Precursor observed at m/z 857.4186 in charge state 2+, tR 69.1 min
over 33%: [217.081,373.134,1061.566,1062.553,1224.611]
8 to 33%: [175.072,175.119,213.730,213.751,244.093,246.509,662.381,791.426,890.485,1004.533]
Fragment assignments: y1 +R 175.119, y6 662.381, y7 +E 791.426, y8 +V 890.485, y9 +N 1004.533, y10 +G 1061.566, y11 +Y 1224.611, b2 +SS 175.072, b3-H2O 244.093, b4-H2O 373.134, int SE 217.081
Suggested sequence: SSSEVYGNVESSSLLR - 99%
Molecular formula: C71H116N20O29
Explained intensity: 83%
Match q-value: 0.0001

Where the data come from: Sample: Microbacterium sp. LEw-1055. Protein digestion was performed with trypsin. Spectra from Q Exactive HF.